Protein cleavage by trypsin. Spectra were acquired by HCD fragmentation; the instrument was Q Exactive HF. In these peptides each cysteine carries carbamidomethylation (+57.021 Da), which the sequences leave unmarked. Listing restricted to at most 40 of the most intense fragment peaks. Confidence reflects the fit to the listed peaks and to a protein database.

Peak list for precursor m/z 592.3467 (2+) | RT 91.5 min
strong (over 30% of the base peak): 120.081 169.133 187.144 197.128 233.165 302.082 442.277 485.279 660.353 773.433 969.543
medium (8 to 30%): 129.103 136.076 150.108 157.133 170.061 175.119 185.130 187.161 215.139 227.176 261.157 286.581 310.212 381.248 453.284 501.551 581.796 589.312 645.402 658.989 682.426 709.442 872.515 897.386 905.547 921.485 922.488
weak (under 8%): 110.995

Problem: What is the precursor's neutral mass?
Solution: 1182.679 Da; that is (m/z − 1.00728) times 2.

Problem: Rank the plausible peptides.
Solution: TLPVLAM(+15.99)PAVR (prob. 0.99)

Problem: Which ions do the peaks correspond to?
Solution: 175.119 (y1 +R) | 442.277 (y4 +PAV) | 589.312 (y5 +M(+15.99)) | 660.353 (y6 +A) | 773.433 (y7 +L) | 485.279 (y9^2 +PV) | 215.139 (b2 +TL) | 453.284 (y9-CH4SO^2) | 197.128 (b2-H2O) | 187.144 (a2) | 157.133 (LA-CO internal) | 185.130 (LA internal) | 310.212 (LPV internal) | 381.248 (PVLA internal)

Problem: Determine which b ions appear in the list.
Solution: b2.

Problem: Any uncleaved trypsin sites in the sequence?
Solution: No missed cleavages.

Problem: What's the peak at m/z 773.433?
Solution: The peak at m/z 773.433 is y7: the last 7 residues (LAMPAVR), charge 1+.